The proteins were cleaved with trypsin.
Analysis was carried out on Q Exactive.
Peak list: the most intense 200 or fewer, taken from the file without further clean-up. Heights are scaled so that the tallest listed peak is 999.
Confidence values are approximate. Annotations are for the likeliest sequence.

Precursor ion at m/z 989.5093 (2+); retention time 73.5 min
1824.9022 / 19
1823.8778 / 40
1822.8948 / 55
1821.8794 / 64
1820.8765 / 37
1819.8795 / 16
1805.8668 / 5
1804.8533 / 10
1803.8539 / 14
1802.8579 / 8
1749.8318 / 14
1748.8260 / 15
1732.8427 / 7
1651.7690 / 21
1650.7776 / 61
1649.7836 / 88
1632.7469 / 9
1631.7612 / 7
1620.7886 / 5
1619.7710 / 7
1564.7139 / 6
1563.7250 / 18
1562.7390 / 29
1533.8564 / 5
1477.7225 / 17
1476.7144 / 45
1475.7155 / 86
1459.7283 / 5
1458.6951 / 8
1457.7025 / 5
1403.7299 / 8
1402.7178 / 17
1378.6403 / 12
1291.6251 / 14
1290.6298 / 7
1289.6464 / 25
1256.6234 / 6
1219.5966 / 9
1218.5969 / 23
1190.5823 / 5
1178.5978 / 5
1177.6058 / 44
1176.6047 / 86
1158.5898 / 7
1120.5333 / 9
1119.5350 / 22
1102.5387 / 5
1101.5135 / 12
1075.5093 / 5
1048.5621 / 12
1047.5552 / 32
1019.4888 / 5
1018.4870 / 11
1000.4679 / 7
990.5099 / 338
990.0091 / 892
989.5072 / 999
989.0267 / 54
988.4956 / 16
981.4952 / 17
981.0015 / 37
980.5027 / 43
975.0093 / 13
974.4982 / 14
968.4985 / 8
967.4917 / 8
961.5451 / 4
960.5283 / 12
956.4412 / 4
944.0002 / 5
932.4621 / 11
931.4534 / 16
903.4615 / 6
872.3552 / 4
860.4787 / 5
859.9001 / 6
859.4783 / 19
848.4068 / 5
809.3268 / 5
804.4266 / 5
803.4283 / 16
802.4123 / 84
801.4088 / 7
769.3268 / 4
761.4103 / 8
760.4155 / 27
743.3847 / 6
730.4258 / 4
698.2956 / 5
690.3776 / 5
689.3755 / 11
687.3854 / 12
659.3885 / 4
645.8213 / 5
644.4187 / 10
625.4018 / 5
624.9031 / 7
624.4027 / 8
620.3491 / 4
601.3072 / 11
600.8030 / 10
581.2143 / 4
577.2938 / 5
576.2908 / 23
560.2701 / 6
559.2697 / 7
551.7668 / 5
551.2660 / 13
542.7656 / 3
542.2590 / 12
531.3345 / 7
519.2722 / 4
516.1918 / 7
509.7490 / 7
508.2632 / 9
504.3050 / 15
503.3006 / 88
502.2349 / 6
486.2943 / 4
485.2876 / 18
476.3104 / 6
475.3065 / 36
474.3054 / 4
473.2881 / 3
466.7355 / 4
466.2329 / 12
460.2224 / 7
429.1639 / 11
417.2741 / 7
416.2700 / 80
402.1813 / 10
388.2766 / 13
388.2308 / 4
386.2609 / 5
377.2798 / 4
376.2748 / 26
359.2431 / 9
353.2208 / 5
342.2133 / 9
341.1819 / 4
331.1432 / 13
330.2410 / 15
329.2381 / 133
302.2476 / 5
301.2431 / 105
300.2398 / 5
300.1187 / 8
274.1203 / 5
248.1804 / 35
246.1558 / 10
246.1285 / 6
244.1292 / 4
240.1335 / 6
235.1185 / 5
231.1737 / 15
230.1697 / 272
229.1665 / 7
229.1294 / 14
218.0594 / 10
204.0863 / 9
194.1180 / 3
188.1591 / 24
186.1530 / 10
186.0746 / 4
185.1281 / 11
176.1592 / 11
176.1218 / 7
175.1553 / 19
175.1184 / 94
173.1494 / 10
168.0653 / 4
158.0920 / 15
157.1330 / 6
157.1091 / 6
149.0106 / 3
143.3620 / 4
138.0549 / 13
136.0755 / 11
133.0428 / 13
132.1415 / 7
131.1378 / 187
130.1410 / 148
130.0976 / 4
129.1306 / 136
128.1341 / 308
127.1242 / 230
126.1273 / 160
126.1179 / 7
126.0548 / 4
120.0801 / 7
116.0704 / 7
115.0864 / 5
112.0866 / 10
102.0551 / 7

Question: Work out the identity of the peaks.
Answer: y1 +R = 175.1184; y2 +A = 246.1558; y3 +L = 359.2431; y4 +C(cam) = 519.2722; y5 +G = 576.2908; y6 +L = 689.3755; y7 +A = 760.4155; y8 +V = 859.4783; y9 +T = 960.5283; y10 +S = 1047.5552; y11 +E = 1176.6047; y12 +D = 1291.6251; y14 +PS = 1475.7155; y15 +S = 1562.7390; y16 +S = 1649.7836; b1 +(tmt)-V = 329.2381; b2 +S = 416.2700; b3 +S = 503.3006; b5 +PS = 687.3854; b6 +D = 802.4123; b7 +E = 931.4534; b8 +S = 1018.4870; b9 +T = 1119.5350; b10 +V = 1218.5969; b11 +A = 1289.6464; b12 +L = 1402.7178; b13 +G = 1459.7283; b14 +C(cam) = 1619.7710; b15 +L = 1732.8427; y1-H2O = 157.1091; y1-NH3 = 158.0920; y2-NH3 = 229.1294; y3-NH3 = 342.2133; y5-NH3 = 559.2697; y7-NH3 = 743.3847; y11-H2O = 1158.5898; y14-H2O = 1457.7025; y14-NH3 = 1458.6951; y16-H2O = 1631.7612; y16-NH3 = 1632.7469; b3-H2O = 485.2876; b8-H2O = 1000.4679; b9-H2O = 1101.5135; a1 = 301.2431; a2 = 388.2766; a3 = 475.3065; a5 = 659.3885; a7 = 903.4615; precursor-H2O^2 = 980.5027; precursor^2 = 989.5072; AL-CO internal = 157.1330; AL internal = 185.1281; GC(cam) internal = 218.0594; C(cam)L-CO internal = 246.1285; C(cam)L internal = 274.1203; PSD internal = 300.1187; LGC(cam) internal = 331.1432; ALGC(cam) internal = 402.1813; PSDE internal = 429.1639; PSDES internal = 516.1918; imm E = 102.0551; imm R-NH3 = 112.0866; imm C(cam) = 133.0428; whole tag = 230.1697; tag reporter = 126.1179; tag reporter = 126.1273; tag reporter = 127.1242; tag reporter = 128.1341; tag reporter = 129.1306; tag reporter = 130.1410; tag reporter = 131.1378; tag reporter M+1 = 132.1415; y1 M+1 = 176.1218; whole tag M+1 = 231.1737; a1 M+1 = 302.2476; b1 M+1 = 330.2410; b2 M+1 = 417.2741; a3 M+1 = 476.3104; b3-H2O M+1 = 486.2943; b3 M+1 = 504.3050; y5 M+1 = 577.2938; y6 M+1 = 690.3776; y8 M+1 = 860.4787; b7 M+1 = 932.4621; precursor-H2O^2 M+1 = 981.0015; precursor-H2O^2 M+2 = 981.4952; precursor^2 M+1 = 990.0091; precursor^2 M+2 = 990.5099; b8 M+1 = 1019.4888; y10 M+1 = 1048.5621; b9 M+1 = 1120.5333; y11 M+1 = 1177.6058; b10 M+1 = 1219.5966; b12 M+1 = 1403.7299; y14 M+1 = 1476.7144; y14 M+2 = 1477.7225; y16 M+1 = 1650.7776; y16 M+2 = 1651.7690

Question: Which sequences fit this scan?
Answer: (tmt)-VSSPSDESTVALGC(cam)LAR
Assignment confidence: 99%

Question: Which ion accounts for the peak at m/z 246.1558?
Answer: The ion y2 gives the peak at m/z 246.1558; it corresponds to the last 2 residues (AR), charge 1+.

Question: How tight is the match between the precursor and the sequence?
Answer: The theoretical value, m/z 989.5093, yields a relative error of 0.0 ppm.

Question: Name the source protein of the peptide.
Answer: Ig mu chain C region (A0A3Q1M032), residues 60 to 76 (not unique: other genes encoding it, 1).

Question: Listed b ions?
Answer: b1, b2, b3, b5, b6, b7, b8, b9, b10, b11, b12, b13, b14 and b15.